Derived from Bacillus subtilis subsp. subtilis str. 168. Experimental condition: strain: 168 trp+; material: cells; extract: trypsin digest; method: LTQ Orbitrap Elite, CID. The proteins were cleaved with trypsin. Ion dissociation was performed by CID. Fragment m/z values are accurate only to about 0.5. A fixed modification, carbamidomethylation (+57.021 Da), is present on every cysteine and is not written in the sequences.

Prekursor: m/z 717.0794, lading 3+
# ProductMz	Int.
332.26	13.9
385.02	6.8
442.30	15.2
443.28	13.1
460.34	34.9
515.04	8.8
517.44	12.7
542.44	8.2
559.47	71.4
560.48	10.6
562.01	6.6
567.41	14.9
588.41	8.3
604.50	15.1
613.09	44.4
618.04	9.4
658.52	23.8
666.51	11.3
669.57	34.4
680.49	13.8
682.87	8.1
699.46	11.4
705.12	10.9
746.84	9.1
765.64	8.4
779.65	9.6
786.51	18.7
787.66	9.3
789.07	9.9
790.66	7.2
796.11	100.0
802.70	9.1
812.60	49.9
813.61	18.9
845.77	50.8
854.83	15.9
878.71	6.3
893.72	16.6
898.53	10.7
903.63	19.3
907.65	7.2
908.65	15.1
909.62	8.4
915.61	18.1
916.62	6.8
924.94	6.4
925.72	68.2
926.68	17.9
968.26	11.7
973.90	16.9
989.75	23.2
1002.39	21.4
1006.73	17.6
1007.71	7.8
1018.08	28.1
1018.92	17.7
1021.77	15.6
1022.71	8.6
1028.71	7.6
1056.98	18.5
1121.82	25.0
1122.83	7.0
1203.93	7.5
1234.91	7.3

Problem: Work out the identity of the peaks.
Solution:
| m/z | ion |
|---|---|
| 332.26 | y3 +QGK |
| 460.34 | y4 +Q |
| 559.47 | y5 +V |
| 658.52 | y6 +V |
| 786.51 | y7 +Q |
| 915.61 | y8 +E |
| 1028.71 | y9 +L |
| 515.04 | y9²⁺ |
| 613.09 | y11²⁺ +PV |
| 669.57 | y12²⁺ +L |
| 790.66 | y14²⁺ +EI |
| 854.83 | y15²⁺ +Q |
| 968.26 | y17²⁺ +NI |
| 699.46 | b6 |
| 812.60 | b7 +I |
| 925.72 | b8 +L |
| 1121.82 | b10 +PV |
| 1234.91 | b11 +L |
| 618.04 | b11²⁺ |
| 746.84 | b13²⁺ +EQ |
| 796.11 | b14²⁺ +V |
| 845.77 | b15²⁺ +V |
| 973.90 | b17²⁺ +QQ |
| 1002.39 | b18²⁺ +G |
| 907.65 | b8-H2O |
| 908.65 | b8-NH3 |
| 442.30 | b4 or y4-H2O |
| 542.44 | y5-NH3 or a5 |
| 560.48 | y5+i |
| 787.66 | y7+i |
| 813.61 | b7+i |
| 916.62 | y8+i |
| 926.68 | b8+i |
| 1122.83 | b10+i |

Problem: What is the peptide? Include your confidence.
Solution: ITNIQEILPVLEQVVQQGK
Probability: 99%

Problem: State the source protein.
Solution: Chaperonin GroEL (groEL, P28598), residues 225 to 243; number of other genes with the same peptide: 1.